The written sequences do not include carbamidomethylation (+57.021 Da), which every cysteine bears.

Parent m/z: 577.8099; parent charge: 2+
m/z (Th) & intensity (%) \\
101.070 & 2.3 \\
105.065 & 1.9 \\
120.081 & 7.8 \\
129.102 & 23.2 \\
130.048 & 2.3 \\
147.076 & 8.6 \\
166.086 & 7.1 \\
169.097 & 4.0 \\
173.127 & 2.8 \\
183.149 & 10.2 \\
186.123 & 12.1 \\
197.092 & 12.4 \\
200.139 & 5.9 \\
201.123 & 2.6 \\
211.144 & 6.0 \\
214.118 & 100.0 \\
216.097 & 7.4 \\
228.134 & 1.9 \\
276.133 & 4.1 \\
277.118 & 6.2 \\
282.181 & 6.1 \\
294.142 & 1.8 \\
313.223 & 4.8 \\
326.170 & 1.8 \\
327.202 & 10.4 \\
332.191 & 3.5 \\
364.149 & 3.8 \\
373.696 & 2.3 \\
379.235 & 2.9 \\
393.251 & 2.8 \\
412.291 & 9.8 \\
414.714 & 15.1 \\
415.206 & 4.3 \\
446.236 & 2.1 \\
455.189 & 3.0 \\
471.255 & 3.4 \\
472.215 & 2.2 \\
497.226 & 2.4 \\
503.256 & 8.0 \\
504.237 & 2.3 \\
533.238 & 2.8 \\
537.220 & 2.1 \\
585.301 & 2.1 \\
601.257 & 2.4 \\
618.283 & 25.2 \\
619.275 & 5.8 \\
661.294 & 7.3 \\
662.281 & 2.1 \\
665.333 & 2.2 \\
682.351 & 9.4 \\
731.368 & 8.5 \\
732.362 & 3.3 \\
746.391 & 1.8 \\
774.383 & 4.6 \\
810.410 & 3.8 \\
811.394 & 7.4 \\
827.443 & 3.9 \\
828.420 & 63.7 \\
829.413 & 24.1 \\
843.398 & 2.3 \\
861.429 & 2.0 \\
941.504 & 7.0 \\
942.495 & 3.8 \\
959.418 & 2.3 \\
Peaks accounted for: y1 +Q = 147.076, y3 +GK = 332.191, y4 +N = 446.236, y5 +G = 503.256, y6 +N(deam) = 618.283, y7 +I = 731.368, y8 +P = 828.420, y8(2+) = 414.714, y9 +L = 941.504, y9(2+) = 471.255, b2 +VN = 214.118, b3 +L = 327.202, y1-17 = 130.048, y6-17 = 601.257, y8-17 = 811.394, b2-17 = 197.092, a2 = 186.123, internal-LP-28 = 183.149, internal-NL-28 = 200.139, internal-LP = 211.144, internal-NL = 228.134, internal-PIN(deam) = 326.170, Q immonium = 101.070
Top candidate: VNLPIN(deam)GNGKQ
Probability correct: 0.95
Modifications: deamidation on N6; Formula: C49H83N15O17; Calculated mass: 1153.6091 Da; Matched intensity: 61%; Protein's organism: Homo sapiens; Measured neutral mass: 1153.605 Da; Stretches of unproven order: V1-N2, G9-K10

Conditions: Origin (species): Homo sapiens. For these spectra the fragmentation method was HCD.